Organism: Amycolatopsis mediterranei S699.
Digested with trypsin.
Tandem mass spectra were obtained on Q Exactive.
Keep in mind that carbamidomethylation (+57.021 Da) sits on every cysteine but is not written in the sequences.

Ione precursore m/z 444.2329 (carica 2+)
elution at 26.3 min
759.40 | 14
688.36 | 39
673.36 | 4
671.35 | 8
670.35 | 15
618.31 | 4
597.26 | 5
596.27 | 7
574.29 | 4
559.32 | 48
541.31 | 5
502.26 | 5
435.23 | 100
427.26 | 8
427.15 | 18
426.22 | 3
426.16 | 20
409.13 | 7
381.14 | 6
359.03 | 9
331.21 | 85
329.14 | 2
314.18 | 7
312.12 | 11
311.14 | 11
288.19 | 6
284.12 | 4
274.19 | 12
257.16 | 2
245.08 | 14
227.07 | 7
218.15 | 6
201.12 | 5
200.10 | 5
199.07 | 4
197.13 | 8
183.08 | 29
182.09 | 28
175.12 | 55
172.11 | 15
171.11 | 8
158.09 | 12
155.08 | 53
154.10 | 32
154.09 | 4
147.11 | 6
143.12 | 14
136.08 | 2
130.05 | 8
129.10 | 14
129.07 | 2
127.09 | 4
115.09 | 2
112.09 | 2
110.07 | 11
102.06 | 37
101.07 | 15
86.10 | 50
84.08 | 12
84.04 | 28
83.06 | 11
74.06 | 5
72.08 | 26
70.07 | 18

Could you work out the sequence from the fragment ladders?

The precursor has m/z 444.2329 and charge 2+, which gives a neutral mass of 886.451 Da.

y ladder from the C-terminus, baseline water + proton = 19.018:
y1 175.12: +156.10 = R
y2 274.19: +99.07 = V
y3 331.21: +57.02 = G
y5 559.32: +228.11 = a gap consistent with D + L/I, or E + V, or M + P
y6 688.36: +129.04 = E
y7 759.40: +71.04 = A
Subtract the last y ion from the whole peptide (MH+): 128.06 = Q

b series, read from the N-terminus, beginning at a proton (1.007):
b2 200.10: +199.09 = a gap consistent with A + Q
b3 329.14: +129.04 = E

These singly charged ions give only part of the sequence: QAE<gap 228.11>GVR.

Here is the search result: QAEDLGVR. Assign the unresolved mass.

228.11 = DL (calculated 228.111)
Total: 886.451 Da calculated, 886.451 Da from the precursor.

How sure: firm
Peak assignments:
- 72.08: immonium V
- 84.04: immonium E-H2O
- 86.10: immonium L/I
- 101.07: a1
- 102.06: immonium E
- 112.09: immonium R-NH3
- 143.12: internal-LG-CO
- 158.09: y1-NH3
- 171.11: internal-LG
- 172.11: a2
- 175.12: y1
- 182.09: b2-H2O
- 183.08: b2-NH3
- 200.10: b2
- 227.07: internal-ED-H2O
- 245.08: internal-ED
- 257.16: y2-NH3
- 274.19: y2
- 311.14: b3-H2O
- 312.12: b3-NH3
- 314.18: y3-NH3
- 329.14: b3
- 331.21: y3
- 426.16: b4-H2O
- 427.15: b4-NH3
- 435.23: precursor-H2O++
- 541.31: y5-H2O
- 559.32: y5
- 596.27: b6-H2O
- 670.35: y6-H2O
- 688.36: y6
- 759.40: y7